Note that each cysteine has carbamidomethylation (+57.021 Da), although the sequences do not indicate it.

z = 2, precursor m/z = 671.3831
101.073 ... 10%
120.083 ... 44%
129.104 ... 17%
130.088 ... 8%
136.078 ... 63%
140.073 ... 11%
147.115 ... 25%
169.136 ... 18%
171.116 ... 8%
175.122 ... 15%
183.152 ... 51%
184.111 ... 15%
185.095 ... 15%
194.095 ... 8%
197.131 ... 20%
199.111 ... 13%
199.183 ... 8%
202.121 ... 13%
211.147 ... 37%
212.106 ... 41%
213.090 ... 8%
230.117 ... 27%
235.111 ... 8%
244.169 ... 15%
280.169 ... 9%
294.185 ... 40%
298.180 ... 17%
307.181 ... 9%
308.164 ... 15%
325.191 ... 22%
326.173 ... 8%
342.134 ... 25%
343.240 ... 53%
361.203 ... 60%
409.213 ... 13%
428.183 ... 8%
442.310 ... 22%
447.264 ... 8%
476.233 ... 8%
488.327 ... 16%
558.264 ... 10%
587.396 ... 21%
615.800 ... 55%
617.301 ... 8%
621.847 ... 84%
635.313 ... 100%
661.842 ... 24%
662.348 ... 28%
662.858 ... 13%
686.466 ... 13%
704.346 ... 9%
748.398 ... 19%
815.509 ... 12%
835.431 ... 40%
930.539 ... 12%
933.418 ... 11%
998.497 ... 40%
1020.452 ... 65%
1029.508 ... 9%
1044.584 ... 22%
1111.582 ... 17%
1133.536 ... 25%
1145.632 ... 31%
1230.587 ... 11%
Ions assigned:
175.122 → y1
488.327 → y4
587.396 → y5
686.466 → y6
815.509 → y7
930.539 → y8
1044.584 → y9
1145.632 → y10
621.847 → y11(2+)
197.131 → b2
298.180 → b3
280.169 → b3-18
169.136 → a2
428.183 → int. PTND
Possible identities:
  VPTNDEVVSILR [almost certain, 99%]
Modifications: none | Elemental formula: C58H100N16O20 | Monoisotopic mass: 1340.7300 Da | Precursor error: +16.1 ppm | Matched intensity: 20% | Bonds covered: 9 of 11 | Order taken from the database: S9-L11
Probable second peptide in the scan: IPISNDLDDWR (2+, m/z 672.34): b2 211.147, y2 361.203, y3 476.233, y5 704.346, y7 933.418, y8 1020.452, y9 1133.536, y10 1230.587

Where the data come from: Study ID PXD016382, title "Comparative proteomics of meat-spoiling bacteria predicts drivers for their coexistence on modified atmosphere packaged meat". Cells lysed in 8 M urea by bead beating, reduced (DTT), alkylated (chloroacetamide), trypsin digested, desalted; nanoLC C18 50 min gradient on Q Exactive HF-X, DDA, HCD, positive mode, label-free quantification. Recorded for this sample: material: bacterial cells; medium: meat simulation medium; time: exponential growth phase. The sample was digested using trypsin. Run on Q Exactive HF-X, fragmented with HCD.